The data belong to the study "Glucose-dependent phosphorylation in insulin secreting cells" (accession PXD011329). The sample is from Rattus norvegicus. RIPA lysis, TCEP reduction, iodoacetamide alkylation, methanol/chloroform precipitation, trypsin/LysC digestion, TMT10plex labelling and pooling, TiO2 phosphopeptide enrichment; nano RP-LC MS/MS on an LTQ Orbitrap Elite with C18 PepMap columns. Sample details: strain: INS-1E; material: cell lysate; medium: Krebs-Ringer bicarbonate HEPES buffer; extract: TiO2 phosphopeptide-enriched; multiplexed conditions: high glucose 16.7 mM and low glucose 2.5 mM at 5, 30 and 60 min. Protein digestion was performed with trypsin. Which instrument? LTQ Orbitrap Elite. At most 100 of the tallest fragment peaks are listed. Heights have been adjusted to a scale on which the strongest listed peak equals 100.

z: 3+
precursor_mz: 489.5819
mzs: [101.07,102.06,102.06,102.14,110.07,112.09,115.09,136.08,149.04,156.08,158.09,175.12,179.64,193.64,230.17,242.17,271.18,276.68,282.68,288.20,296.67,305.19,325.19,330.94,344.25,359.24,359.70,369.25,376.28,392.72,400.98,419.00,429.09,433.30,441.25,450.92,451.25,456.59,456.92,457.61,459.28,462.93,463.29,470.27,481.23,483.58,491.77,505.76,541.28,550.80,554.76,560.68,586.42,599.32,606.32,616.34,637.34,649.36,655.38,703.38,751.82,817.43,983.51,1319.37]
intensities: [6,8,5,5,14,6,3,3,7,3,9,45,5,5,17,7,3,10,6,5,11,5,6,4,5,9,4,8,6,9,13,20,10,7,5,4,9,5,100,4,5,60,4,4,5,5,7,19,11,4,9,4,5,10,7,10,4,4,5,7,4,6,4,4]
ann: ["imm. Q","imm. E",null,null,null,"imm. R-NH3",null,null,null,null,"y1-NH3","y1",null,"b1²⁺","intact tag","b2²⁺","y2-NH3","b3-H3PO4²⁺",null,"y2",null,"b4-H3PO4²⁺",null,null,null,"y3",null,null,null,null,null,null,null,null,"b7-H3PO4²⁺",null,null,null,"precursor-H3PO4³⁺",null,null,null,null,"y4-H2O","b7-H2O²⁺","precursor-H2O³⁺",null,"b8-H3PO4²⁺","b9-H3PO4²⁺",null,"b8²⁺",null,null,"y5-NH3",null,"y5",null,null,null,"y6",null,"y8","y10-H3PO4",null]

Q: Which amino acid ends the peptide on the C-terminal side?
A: R, arginine.

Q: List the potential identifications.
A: [TMT6plex]-RPS[Phospho]GGSQEALR (99%)

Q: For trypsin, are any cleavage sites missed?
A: Count: 0.

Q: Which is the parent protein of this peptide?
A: Small G protein signaling modulator 2 (Sgsm2, A0A0U1RS33), residues 100 to 110.

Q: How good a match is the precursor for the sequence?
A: -0.2 ppm, based on a calculated m/z of 489.5820.

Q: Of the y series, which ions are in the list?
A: y1, y2, y3, y5, y6 and y8.